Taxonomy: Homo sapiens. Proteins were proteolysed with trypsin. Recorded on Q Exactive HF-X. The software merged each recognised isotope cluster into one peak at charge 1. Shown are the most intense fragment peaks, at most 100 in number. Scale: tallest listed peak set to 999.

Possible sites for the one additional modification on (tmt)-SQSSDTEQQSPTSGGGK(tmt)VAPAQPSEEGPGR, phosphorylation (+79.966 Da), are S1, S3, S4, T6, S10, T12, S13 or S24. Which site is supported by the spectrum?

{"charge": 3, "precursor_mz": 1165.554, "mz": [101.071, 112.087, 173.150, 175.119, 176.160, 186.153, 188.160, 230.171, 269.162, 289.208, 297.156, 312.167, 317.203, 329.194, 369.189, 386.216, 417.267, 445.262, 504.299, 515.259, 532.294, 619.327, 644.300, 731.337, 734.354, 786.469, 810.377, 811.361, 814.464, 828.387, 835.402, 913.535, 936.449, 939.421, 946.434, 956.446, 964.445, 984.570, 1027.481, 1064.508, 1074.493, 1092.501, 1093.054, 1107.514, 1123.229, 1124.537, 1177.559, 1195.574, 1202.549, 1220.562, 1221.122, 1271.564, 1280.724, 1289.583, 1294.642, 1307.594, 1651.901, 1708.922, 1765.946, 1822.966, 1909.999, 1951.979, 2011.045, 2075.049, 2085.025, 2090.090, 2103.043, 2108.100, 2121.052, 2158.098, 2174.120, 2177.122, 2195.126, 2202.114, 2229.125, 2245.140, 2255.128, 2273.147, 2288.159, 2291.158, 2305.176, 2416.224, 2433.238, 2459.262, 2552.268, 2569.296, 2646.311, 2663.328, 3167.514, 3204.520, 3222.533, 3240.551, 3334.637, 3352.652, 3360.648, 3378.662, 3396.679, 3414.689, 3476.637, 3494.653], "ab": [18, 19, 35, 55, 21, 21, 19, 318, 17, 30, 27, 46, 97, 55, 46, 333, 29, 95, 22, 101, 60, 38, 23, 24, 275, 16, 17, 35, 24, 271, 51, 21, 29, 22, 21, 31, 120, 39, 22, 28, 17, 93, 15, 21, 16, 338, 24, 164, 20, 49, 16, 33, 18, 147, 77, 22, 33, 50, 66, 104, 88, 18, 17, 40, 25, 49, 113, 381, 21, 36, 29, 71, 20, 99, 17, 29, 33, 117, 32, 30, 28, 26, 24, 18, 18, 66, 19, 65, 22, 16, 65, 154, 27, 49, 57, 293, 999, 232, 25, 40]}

Localized to S10: (tmt)-SQSSDTEQQS(ph)PTSGGGK(tmt)VAPAQPSEEGPGR. S10, not T12, is consistent with y19+ at 2011.045 and y20+ at 2108.100. y18+ at 1909.999, y19+ at 2011.045 and y20+ at 2108.100 can be matched with the modification on S10, but not with it on S13. S10 fits b6+ at 835.402, b7+ at 964.445 and b9+ at 1220.562; the alternative, T6, fails to.

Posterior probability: 95%
Fragment matches: y1+ at 175.119, y3+ at 329.194, y4+ at 386.216, y5+ at 515.259, y6+ at 644.300, y7+ at 731.337, y8+ at 828.387, y9+ at 956.446, y10+ at 1027.481, y11+ at 1124.537, y12+ at 1195.574, y13+ at 1294.642, y14+ at 1651.901, y15+ at 1708.922, y16+ at 1765.946, y17+ at 1822.966, y18+ at 1909.999, y19+ at 2011.045, y20+ at 2108.100, b1+ at 317.203, b2+ at 445.262, b3+ at 532.294, b4+ at 619.327, b5+ at 734.354, b6+ at 835.402, b7+ at 964.445, b8+ at 1092.501, b9+ at 1220.562, y3-NH3+ at 312.167, y4-NH3+ at 369.189, y8-H2O+ at 810.377, y8-NH3+ at 811.361, y9-NH3+ at 939.421, y11-NH3+ at 1107.514, y12-H2O+ at 1177.559, y20-H2O+ at 2090.090, y21-H3PO4+ at 2177.122, y22-H3PO4+ at 2305.176, y23-H3PO4+ at 2433.238, y25-H3PO4+ at 2663.328, b7-H2O+ at 946.434, b8-H2O+ at 1074.493, b9-H2O+ at 1202.549, b10-H3PO4+ at 1289.583, b17-H3PO4+ at 2103.043, b18-H3PO4+ at 2202.114, b19-H3PO4+ at 2273.147, b21-H3PO4++ at 1221.122, b22-H3PO4+ at 2569.296, a1+ at 289.208, a2+ at 417.267, a3+ at 504.299, a7+ at 936.449, a8+ at 1064.508, precursor+ at 3494.653, PAQ internal at 297.156, imm Q at 101.071, imm R-NH3 at 112.087, intact tag at 230.171